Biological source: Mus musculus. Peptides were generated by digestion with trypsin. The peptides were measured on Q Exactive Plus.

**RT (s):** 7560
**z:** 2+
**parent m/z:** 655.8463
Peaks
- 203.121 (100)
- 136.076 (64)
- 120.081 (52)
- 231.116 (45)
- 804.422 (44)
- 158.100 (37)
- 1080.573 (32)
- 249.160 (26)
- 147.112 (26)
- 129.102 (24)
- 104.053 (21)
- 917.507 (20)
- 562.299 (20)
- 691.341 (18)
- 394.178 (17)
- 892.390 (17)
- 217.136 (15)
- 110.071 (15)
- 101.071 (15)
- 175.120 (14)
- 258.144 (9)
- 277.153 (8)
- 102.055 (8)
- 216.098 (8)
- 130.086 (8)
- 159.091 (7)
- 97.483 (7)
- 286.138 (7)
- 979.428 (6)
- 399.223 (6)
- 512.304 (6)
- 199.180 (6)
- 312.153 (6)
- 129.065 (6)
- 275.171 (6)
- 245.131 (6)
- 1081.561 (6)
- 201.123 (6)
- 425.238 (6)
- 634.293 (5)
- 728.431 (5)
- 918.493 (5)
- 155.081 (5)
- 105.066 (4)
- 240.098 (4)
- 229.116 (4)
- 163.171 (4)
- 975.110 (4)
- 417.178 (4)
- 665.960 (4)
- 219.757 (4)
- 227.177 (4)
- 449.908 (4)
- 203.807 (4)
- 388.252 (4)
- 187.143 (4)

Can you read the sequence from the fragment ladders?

Given a precursor m/z of 655.8463 and a charge of 2+, the neutral mass equals 1309.678 Da.

The y series is read from the C-terminus and starts from water plus a proton (19.018):
y1 147.112: +128.094 = K
y2 275.171: +128.059 = Q
y3 388.252: +113.081 = L/I
y 562.299: +174.047 = tentatively S + S
y 691.341: +129.042 = E
y 804.422: +113.081 = L/I
y 917.507: +113.085 = L/I
y 1080.573: +163.066 = Y
Gap between the last y ion and the whole peptide (MH+): 230.11 = possibly M + V (order not shown)

b series | from N-terminus | start H+ (1.007):
b2 231.116: +230.109 = possibly E + T, or M + V (order not shown)
b3 394.178: +163.062 = Y

So far the sequence reads <gap 230.109>YLLE<gap 174.047>LQK, with masses in place of the unread parts. L = Leu or Ile.

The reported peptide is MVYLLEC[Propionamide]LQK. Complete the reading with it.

230.109: MV, 230.109 by calculation
174.047: C[Propionamide], 174.046 by calculation
The peptide's calculated mass is 1309.677 Da.

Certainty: strong
Peak assignments: {"y1": 147.11, "y2": 275.17, "y3": 388.25, "y4": 562.30, "y5": 691.34, "y6": 804.42, "y7": 917.51, "y8": 1080.57, "b2": 231.12, "b3": 394.18, "y1-H2O": 129.10, "y1-NH3": 130.09, "y2-NH3": 258.14, "a2": 203.12, "internal-LL-CO": 199.18, "internal-LL": 227.18, "internal-YL-CO": 249.16, "internal-YL": 277.15, "internal-LEC[Propionamide]": 417.18, "Imm-Q": 101.07, "Imm-E": 102.06, "Imm-M": 104.05, "Imm-Y": 136.08}